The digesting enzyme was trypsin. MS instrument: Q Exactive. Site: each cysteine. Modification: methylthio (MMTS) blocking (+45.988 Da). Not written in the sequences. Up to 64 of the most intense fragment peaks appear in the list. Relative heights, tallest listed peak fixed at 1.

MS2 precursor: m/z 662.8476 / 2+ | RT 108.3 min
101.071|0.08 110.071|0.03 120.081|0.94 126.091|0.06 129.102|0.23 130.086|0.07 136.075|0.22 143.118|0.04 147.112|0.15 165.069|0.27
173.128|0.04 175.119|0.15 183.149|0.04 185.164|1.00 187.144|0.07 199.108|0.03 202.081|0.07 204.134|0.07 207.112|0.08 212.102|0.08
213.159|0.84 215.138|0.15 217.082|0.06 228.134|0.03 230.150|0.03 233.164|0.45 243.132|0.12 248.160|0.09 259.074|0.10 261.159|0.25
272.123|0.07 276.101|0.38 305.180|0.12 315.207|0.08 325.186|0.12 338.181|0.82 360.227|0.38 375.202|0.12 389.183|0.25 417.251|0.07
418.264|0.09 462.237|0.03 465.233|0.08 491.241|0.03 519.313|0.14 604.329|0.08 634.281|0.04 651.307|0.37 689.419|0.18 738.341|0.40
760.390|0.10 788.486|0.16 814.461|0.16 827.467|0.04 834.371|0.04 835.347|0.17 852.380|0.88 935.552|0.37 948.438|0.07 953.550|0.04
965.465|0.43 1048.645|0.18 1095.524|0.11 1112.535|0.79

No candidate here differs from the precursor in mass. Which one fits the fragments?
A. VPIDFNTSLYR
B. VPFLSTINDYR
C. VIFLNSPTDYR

C fits best.

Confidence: very strong, 99%
Fragment ions:
120.081,F immonium
136.075,Y immonium
175.119,y1
185.164,a2
199.108,internal PT
202.081,internal NS
213.159,b2
217.082,internal TD
228.134,internal LN
233.164,internal IF-CO
261.159,internal IF
338.181,y2
360.227,b3
375.202,internal FLN
462.237,internal FLNS
634.281,y5-NH3
651.307,y5
738.341,y6
834.371,y7-H2O
852.380,y7
948.438,y8-NH3
965.465,y8
1112.535,y9